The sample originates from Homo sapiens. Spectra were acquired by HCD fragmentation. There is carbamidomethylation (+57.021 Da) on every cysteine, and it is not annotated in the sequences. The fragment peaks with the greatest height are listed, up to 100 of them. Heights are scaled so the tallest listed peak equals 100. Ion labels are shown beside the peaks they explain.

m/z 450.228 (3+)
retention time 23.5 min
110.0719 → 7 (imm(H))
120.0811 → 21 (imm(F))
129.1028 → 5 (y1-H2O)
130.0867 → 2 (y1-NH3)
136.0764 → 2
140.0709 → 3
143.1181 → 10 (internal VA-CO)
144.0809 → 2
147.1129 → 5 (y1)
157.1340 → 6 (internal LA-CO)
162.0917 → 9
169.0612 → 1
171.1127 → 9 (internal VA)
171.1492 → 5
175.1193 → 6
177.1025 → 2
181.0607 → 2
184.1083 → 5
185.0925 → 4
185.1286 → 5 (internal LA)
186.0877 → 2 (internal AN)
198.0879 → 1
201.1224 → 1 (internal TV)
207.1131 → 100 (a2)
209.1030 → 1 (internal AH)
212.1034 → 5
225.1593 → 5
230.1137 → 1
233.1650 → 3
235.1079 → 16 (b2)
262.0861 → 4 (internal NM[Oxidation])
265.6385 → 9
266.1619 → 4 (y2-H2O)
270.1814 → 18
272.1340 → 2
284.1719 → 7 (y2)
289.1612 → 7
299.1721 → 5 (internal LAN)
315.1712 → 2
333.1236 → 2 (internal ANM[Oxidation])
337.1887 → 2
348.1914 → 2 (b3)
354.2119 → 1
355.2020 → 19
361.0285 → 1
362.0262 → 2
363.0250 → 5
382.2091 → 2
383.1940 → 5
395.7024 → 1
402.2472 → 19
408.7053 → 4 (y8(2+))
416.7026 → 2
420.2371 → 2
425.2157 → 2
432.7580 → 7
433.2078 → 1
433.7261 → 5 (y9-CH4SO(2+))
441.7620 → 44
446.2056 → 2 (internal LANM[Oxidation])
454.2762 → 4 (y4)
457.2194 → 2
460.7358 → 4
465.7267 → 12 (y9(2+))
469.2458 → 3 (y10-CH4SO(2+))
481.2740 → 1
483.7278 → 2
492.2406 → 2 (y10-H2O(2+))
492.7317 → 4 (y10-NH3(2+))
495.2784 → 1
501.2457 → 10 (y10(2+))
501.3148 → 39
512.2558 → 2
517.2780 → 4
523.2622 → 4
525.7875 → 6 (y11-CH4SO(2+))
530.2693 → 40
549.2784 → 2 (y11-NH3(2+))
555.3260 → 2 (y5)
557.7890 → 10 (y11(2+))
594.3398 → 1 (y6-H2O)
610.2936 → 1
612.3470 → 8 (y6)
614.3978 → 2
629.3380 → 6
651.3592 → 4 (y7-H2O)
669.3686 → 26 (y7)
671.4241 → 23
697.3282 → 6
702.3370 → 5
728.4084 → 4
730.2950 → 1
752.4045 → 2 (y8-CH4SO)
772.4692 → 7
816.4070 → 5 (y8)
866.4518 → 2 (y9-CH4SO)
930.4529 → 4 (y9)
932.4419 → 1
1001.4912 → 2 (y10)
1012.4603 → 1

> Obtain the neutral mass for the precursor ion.
1347.662 Da, where the mass equals 3 times (m/z − 1.00728).

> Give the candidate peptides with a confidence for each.
SFLANM[Oxidation]GGTVAHK
Reliability: 99%
Alternative assignments: nothing close

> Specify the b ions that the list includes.
b2 and b3.

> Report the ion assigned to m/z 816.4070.
You are looking at y8 at m/z 816.4070, which corresponds to the last 8 residues (MGGTVAHK), charge 1+.

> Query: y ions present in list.
y1, y2, y4, y5, y6, y7, y8, y9, y10 and y11.

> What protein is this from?
Splicing factor 45 (RBM17, Q96I25), residues 229 to 241.